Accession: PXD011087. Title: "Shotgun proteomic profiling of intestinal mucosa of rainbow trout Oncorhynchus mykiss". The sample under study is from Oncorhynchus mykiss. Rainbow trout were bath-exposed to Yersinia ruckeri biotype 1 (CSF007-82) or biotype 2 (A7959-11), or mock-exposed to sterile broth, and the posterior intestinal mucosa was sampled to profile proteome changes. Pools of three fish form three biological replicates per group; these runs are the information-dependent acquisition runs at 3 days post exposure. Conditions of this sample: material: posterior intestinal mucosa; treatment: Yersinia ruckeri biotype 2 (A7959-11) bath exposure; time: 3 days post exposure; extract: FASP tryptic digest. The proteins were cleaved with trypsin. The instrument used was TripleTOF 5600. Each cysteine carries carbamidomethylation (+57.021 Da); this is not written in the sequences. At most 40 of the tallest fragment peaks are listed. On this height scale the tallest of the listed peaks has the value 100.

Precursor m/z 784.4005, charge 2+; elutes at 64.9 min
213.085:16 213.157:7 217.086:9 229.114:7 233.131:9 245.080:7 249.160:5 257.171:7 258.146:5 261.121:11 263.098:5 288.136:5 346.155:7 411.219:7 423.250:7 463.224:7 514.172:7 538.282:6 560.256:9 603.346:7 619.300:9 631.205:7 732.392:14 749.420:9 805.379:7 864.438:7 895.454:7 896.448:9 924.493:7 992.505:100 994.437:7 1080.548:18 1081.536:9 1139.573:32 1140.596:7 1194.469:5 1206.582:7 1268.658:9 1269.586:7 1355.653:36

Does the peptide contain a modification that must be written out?
Nope.

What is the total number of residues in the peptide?
The peptide is 13 residues long.

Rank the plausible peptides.
#1 LVSEFPYIESEVR: confident, 99%

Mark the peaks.
ion	m/z
b2	213.157
internal-PY-CO	233.131
internal-PY	261.121
b4-H2O	411.219
y5	619.300
y6	732.392
y7	895.454
y8	992.505
y9	1139.573
y11	1355.653